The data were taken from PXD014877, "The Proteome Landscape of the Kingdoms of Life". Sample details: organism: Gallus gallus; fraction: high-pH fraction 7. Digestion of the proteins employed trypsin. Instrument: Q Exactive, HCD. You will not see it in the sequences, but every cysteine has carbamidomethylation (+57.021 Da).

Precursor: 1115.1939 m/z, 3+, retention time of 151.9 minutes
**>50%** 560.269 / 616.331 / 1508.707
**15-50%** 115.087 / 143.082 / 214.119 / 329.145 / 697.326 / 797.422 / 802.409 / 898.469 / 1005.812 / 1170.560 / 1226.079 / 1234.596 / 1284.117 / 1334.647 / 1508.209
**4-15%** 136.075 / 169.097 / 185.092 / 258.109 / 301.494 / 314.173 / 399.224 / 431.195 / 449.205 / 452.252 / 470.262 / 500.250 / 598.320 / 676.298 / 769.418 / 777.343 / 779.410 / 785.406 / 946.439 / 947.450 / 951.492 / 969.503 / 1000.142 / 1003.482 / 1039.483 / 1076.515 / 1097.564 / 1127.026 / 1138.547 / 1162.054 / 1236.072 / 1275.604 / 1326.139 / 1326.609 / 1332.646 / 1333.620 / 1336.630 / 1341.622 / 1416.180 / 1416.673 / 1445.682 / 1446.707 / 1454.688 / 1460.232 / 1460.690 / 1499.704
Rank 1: AAADPSYTVQSTFLNNSMLGHVENVHPDNSK
ID confidence: secure, 99%
Elemental formula: C143H219N41O50S
Share of listed intensity explained: 56%
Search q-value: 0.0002
Source protein: Ankyrin repeat and KH domain containing 1 (EIF4EBP3, A0A8V0XYX9)
Protein positions: 2308-2338
Taxon: Gallus gallus
Neutral mass: 3342.560 Da
Peak labels:
115.087: a2
136.075: Y immonium
143.082: b2
185.092: internal-PS
214.119: b3
258.109: internal-AAD
329.145: b4
449.205: internal-PSYT
560.269: y5
676.298: b7
697.326: y6
777.343: b8
946.439: y17++
1039.483: y9
1076.515: y19++
1127.026: y20++
1138.547: y10
1162.054: y21-NH3++
1170.560: y21++
1226.079: y22-NH3++
1234.596: y22++
1275.604: y11
1284.117: y23++
1326.139: y24-NH3++
1332.646: y12
1334.647: y24++
1416.180: y25++
1416.673: y25++ M+1
1499.704: y27-NH3++
1508.209: y27++
1508.707: y27++ M+1